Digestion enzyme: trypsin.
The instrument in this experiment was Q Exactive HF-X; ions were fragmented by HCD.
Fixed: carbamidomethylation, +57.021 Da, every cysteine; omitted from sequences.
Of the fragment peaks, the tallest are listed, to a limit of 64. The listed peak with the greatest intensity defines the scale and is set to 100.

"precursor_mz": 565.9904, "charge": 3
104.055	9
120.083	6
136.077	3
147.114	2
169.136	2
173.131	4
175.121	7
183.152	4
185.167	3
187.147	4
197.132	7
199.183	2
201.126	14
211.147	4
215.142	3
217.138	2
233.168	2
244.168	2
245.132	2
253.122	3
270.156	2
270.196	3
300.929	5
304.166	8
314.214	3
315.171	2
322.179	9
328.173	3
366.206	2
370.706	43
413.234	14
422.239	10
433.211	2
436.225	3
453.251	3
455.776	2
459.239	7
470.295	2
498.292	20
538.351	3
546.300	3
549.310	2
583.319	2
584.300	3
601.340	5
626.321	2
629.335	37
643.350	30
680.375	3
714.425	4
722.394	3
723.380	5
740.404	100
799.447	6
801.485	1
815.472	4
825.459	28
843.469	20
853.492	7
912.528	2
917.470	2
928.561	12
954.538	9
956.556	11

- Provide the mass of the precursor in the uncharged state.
  It comes to 1694.949 Da, via (m/z − 1.00728) × 3.

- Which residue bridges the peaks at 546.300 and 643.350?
  Gap 97.050: proline (P), residue mass 97.053.

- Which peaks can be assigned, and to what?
  104.055 [imm. M] | 175.121 [y1] | 183.152 [int IP-CO] | 187.147 [int IT-CO] | 197.132 [int IT-H2O] | 211.147 [int IP] | 215.142 [int IT] | 270.196 [b2] | 304.166 [y2] | 315.171 [b5^2] | 322.179 [y5^2] | 370.706 [y6^2] | 413.234 [b7-H2O^2] | 422.239 [b7^2] | 433.211 [y3] | 470.295 [a4] | 498.292 [b4] | 546.300 [y4] | 601.340 [a5] | 626.321 [y5-NH3] | 629.335 [b5] | 643.350 [y5] | 722.394 [y6-H2O] | 723.380 [y6-NH3] | 740.404 [y6] | 815.472 [a7] | 825.459 [b7-H2O] | 843.469 [b7] | 853.492 [y7] | 928.561 [a8] | 954.538 [y8] | 956.556 [b8]

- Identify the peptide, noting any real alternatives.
  RIPMMITLPPLEER 0.99